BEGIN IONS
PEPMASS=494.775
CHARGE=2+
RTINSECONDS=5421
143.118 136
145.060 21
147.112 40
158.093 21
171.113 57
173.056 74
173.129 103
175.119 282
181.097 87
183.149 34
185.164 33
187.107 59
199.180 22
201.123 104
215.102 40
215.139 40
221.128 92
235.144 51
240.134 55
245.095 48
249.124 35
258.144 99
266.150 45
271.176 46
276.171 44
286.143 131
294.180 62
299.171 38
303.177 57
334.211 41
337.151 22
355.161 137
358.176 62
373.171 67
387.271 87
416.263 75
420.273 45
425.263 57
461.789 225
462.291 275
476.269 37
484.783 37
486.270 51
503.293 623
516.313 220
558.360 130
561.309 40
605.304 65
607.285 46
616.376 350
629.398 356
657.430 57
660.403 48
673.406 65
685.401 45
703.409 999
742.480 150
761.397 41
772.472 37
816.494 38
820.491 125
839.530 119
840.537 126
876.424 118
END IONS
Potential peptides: {"DGLSISIQR": "firm"}
Modified residues: none
Molecular formula: C41H73N13O15
Theoretical neutral mass: 987.5349 Da
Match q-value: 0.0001
Source protein: Esterase (B9G79_14775, A0A1Z3NB82)
Residues: 254-262
Species: Bdellovibrio bacteriovorus
Measured neutral mass: 987.535 Da
Stretches of unproven order: D1-G2
Labelled peaks: y1 (175.119); y2 (303.177); y3 (416.263); y4 (503.293); y5 (616.376); y6 (703.409); y7 (816.494); b2 (173.056); b3 (286.143); b4 (373.171); y1-NH3 (158.093); y6-H2O (685.401); b4-H2O (355.161); a2 (145.060); a3 (258.144); int. GL-CO (143.118); int. GL (171.113); int. LS-CO (173.129); int. LS (201.123)
Apparently also in the isolation window: M[+15.9949]PLIEVIR, charge 2, m/z 493.79; its peaks: b2 (245.095); b3 (358.176); y3 (387.271); y4 (516.313); y5 (629.398); y6 (742.480); y7 (839.530)

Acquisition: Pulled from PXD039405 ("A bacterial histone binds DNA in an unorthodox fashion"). Sample conditions: organism: Bdellovibrio bacteriovorus; material: cells; extract: whole cell extract; method: Q Exactive, HCD, 120 min gradient. Protease for the digest: trypsin. Fragment ions were generated by HCD.